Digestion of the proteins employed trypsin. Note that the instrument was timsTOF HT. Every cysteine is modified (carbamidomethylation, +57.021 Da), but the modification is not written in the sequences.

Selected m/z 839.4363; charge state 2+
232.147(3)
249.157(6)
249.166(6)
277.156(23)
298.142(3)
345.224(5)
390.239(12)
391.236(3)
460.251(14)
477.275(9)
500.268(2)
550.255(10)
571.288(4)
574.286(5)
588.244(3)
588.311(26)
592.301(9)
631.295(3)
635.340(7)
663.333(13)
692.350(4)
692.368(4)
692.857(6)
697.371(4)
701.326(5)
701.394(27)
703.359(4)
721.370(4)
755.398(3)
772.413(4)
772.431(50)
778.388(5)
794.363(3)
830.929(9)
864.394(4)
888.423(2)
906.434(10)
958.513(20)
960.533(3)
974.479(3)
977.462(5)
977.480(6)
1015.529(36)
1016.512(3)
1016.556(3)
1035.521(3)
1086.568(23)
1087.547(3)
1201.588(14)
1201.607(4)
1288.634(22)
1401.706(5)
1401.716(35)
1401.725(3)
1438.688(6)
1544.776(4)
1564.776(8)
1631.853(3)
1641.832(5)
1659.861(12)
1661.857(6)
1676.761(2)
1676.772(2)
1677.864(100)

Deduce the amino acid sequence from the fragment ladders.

At charge 2+, a precursor m/z of 839.4363 gives a neutral mass of 1676.858 Da.

The y-ion series, read from the C-terminus, with a start of 19.018 (water plus a proton):
y 345.224: +326.206 = a stretch of undetermined residues
y 460.251: +115.027 = D
y 588.311: +128.060 = Q
y 701.394: +113.083 = L/I
y 772.431: +71.037 = A
y 958.513: +186.082 = W
y 1015.529: +57.016 = G
y 1086.568: +71.039 = A
y 1201.588: +115.020 = D
y 1288.634: +87.046 = S
y 1401.716: +113.082 = L/I
y 1564.776: +163.060 = Y
Difference between MH+ and the last y ion: 113.09 = L/I

b ions: N-terminus first, starting mass one proton (1.007):
b2 277.156: +276.149 = a gap that may be L/I + Y (this step gives no order)
b3 390.239: +113.083 = L/I
b4 477.275: +87.036 = S
b5 592.301: +115.026 = D
b6 663.333: +71.032 = A
b8 906.434: +243.101 = a gap that may be D + Q, or E + N, or G + W (this step gives no order)
b9 977.480: +71.046 = A

Reading, N- to C-terminus: LYLSDAGWALQD(326.206 Da) (unresolved stretches are given as masses). Any L could be I.

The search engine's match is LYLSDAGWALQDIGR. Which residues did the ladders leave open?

326.206 = IGR (calculated 326.207)
The whole peptide comes to 1676.852 Da, against 1676.858 measured.

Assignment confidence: 99%
Fragment annotation: {"a2": 249.157, "b2": 277.156, "y3": 345.224, "b3": 390.239, "y4": 460.251, "b4": 477.275, "y5-NH3": 571.288, "b5-H2O": 574.286, "y5": 588.311, "b5": 592.301, "a6": 635.340, "b6": 663.333, "y13-H2O++": 692.350, "y13-NH3++": 692.857, "y6": 701.394, "y7-NH3": 755.398, "y7": 772.431, "precursor-NH3++": 830.929, "b8-H2O": 888.423, "b8": 906.434, "y8": 958.513, "b9": 977.480, "y9": 1015.529, "y10": 1086.568, "y11": 1201.588, "y12": 1288.634, "y13": 1401.716, "y14": 1564.776, "precursor": 1677.864}